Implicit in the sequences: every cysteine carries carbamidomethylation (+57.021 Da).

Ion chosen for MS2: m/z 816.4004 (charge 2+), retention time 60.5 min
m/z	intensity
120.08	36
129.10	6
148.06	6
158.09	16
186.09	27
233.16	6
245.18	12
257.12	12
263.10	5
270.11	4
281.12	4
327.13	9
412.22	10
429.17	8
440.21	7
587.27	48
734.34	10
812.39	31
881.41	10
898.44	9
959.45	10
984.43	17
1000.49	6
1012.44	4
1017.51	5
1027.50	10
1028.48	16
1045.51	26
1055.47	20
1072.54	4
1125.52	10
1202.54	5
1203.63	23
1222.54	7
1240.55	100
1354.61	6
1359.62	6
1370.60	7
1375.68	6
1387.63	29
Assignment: NAAGDPNRESLDFLL
Estimated confidence: 0.90
Alternatives: -
Mods: none
Intensity explained: 54%
Source protein: Islet amyloid polypeptide (Iapp, P12968)
Residues: 78-92
Precursor neutral mass: 1630.786 Da
Residues whose order the peaks leave open: N1-A2, G4-D5, P6-S10
Annotation:
ion	m/z
b12	1240.55
immonium F	120.08
b13	1387.63
b2	186.09
y10	1203.63
a2	158.09
b3	257.12
y2	245.18
b11	1125.52
int DPN	327.13
b5	429.17
b13-NH3	1370.60
b12-H2O	1222.54
a13	1359.62
y12	1375.68
int DF	263.10
int GDP	270.11
b10	1012.44

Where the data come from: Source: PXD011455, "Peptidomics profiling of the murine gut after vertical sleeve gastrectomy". The biological source of the sample is Mus musculus. Conditions of this sample: extract: 80% acetonitrile supernatant, HLB solid phase extraction, reduced and alkylated peptides. The peptides were analyzed without enzymatic digestion. Mass spectrometer: Q Exactive.